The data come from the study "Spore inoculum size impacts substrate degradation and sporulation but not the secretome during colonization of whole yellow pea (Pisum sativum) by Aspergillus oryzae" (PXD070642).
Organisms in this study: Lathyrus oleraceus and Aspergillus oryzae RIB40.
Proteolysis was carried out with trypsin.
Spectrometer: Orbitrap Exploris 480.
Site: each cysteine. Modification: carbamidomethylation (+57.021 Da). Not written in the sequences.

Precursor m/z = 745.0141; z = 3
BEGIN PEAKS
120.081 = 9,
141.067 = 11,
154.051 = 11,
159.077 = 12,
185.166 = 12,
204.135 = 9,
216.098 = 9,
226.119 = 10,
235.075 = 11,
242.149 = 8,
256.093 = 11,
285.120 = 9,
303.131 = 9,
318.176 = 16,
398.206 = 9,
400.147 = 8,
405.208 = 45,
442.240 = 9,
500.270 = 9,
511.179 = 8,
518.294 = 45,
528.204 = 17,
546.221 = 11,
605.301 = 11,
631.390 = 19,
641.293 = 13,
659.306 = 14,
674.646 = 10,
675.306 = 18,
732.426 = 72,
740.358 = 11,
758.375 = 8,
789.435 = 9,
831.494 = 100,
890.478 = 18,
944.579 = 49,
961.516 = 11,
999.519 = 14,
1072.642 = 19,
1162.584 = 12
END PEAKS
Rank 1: SM[Oxidation]DSFITDSANSATALYTGHK (0.85)
PTMs: oxidation on M2
Molecular formula: C94H145N25O36S
Precursor mass error: +8.9 ppm
Matched intensity: 13%
Bonds covered: 7 of 20
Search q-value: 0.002
Source protein: alkaline phosphatase (AO090012000725, Q2UC62)
Residues: 213-233
Organism: Aspergillus oryzae
Specificity: one end was not made by the enzyme
Order not fixed by the main ion series: S1-M2, D3-A10, N11-S12, A15-L16, T18-K21
Identified fragments: imm(F) 120.08 | b2 235.08 | y4 442.24 | y5 605.30 | y7 789.44 | y8 890.48 | y9 961.52 | y11 1162.58